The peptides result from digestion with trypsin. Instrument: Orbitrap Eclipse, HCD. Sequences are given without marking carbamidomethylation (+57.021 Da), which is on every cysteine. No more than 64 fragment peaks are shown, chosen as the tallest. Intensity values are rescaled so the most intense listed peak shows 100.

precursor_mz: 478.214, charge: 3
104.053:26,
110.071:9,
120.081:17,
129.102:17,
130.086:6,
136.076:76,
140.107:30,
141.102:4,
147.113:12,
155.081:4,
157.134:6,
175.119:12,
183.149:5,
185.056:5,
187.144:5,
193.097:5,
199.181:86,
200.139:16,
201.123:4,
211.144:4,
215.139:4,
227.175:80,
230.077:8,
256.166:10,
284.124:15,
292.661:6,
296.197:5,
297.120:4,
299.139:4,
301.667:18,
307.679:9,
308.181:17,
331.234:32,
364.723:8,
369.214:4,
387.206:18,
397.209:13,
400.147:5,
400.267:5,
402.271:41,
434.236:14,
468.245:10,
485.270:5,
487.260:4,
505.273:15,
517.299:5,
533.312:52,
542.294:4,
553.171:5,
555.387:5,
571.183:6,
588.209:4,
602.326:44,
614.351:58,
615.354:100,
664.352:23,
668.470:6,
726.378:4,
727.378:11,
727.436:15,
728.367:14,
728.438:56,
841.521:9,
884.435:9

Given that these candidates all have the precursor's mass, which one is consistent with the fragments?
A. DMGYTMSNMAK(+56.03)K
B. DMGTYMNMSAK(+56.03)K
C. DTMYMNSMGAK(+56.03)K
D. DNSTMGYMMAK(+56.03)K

D = DNSTMGYMMAK(+56.03)K.

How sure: 90%
Peaks accounted for: y1 147.113, y2 331.234, y3 402.271, y4 533.312, y5 664.352, y7 884.435, b2 230.077, y1-18 129.102, y1-17 130.086, b4-18 400.147, b6-18 588.209, internal MAK(+56.03) 387.206, immonium M 104.053, immonium Y 136.076